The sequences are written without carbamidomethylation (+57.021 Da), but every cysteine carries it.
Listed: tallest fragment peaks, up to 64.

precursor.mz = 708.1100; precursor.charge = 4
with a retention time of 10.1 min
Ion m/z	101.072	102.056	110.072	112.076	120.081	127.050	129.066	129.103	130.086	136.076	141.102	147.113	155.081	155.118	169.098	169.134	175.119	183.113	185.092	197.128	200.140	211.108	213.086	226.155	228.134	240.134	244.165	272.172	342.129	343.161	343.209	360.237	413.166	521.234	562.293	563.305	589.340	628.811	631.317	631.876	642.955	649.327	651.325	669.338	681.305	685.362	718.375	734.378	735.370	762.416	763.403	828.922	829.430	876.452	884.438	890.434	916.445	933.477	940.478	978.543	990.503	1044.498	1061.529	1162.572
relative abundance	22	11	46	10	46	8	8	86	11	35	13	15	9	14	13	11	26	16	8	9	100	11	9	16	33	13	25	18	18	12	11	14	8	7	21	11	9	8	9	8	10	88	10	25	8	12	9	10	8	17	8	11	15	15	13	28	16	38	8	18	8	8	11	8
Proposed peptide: NIDPVKNKEINSDQATQGNISSDRGK via the M+1 peak
Match probability: 0.90
Elemental formula: C115H194N38O45
Calculated monoisotopic mass: 2827.4060 Da
From protein: Sister chromatid cohesion protein PDS5 homolog A (PDS5A, Q29RF7)
Residues: 1212-1237
Protein's organism: Homo sapiens
Measured neutral mass: 2828.411 Da (M+1 peak)
Fragment annotation: y1 at 147.113, y3 at 360.237, y5 at 562.293, y6 at 649.327, y7 at 762.416, y8 at 876.452, y9 at 933.477, y10 at 1061.529, y11 at 1162.572, y23+++ at 829.430, b2 at 228.134, b3 at 343.161, b13++ at 734.378, b16++ at 884.438, y1-H2O at 129.103, y1-NH3 at 130.086, y3-NH3 at 343.209, y6-H2O at 631.317, y9-NH3 at 916.445, y10-NH3 at 1044.498, b2-NH3 at 211.108, b7-H2O at 763.403, a2 at 200.140, internal-PV-CO at 169.134, internal-DP-CO at 185.092, internal-PV at 197.128, internal-DP at 213.086, imm Q at 101.072, imm E at 102.056

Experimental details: The sample was sourced from Homo sapiens. Sample conditions: material: peripheral blood mononuclear cells; treatment: inflammatory stimulation plus dexamethasone; extract: nuclear proteins; method: Q Exactive LC-MS/MS. Enzyme: trypsin. MS/MS fragmentation: HCD.